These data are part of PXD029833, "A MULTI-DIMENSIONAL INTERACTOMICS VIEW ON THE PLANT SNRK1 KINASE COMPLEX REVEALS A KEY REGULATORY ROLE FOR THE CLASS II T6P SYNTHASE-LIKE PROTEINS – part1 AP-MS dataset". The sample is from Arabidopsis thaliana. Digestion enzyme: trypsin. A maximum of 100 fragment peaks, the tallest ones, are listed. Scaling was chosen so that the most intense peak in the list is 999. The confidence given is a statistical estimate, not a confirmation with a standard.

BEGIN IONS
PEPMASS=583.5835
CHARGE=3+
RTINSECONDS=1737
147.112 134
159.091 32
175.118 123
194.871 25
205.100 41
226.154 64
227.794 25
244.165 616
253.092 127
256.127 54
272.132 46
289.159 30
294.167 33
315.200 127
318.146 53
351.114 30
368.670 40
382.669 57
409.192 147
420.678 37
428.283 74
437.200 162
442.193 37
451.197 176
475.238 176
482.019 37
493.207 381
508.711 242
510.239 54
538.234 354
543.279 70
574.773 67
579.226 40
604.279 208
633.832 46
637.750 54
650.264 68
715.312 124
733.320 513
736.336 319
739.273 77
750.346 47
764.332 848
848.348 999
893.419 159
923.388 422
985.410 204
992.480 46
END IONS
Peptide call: HRDEPEHDEEWNR (99%)
Elemental formula: C72H101N25O27 | Precursor error: -0.7 ppm | Cleavages seen: 11 of 12 | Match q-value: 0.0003 | Observed mass: 1747.729 Da | Residues the ladder does not order: H1-R2
Marked peaks:
ion	m/z
imm W	159.091
y_1	175.118
b_3++	205.100
int. HD	253.092
y_2-NH3	272.132
y_2	289.159
b_2	294.167
b_5++	318.146
b_6++	382.669
b_3	409.192
b_7-H2O++	442.193
b_7++	451.197
y_3	475.238
y_7++	493.207
b_8++	508.711
a_4	510.239
b_4	538.234
y_4	604.279
b_10++	637.750
y_5-H2O	715.312
y_5	733.320
a_6	736.336
b_6	764.332
y_6	848.348
y_7	985.410